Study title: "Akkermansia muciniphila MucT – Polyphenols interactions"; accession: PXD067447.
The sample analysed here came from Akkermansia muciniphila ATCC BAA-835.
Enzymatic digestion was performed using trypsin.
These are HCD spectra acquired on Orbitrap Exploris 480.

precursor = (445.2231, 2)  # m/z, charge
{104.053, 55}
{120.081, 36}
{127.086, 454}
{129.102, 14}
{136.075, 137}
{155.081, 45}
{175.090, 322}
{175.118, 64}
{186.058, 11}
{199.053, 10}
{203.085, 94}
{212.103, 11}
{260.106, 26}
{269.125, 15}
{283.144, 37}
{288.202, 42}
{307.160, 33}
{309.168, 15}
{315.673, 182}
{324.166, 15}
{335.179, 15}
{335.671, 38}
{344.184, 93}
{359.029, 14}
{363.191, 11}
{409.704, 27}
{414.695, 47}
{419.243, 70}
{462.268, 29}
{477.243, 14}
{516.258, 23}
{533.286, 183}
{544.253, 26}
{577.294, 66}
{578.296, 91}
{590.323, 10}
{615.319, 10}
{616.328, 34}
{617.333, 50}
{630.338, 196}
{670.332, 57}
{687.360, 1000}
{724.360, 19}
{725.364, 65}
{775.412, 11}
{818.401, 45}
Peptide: AMGPNMLR, 99%
Modifications: none; Precursor error: +0.8 ppm; Bonds covered: 7 of 7; Protein: Band 7 protein (Amuc_1175, B2URB5)
Fragment matches: 175.118 [y1]; 288.202 [y2]; 419.243 [y3]; 533.286 [y4]; 630.338 [y5]; 315.673 [y5++]; 687.360 [y6]; 344.184 [y6++]; 818.401 [y7]; 409.704 [y7++]; 203.085 [b2]; 260.106 [b3]; 516.258 [y4-NH3]; 307.160 [y5-NH3++]; 670.332 [y6-NH3]; 335.671 [y6-NH3++]; 175.090 [a2]; 127.086 [int(GP-CO)]; 155.081 [int(GP)]; 212.103 [int(PN)]; 269.125 [int(GPN)]; 104.053 [M immonium]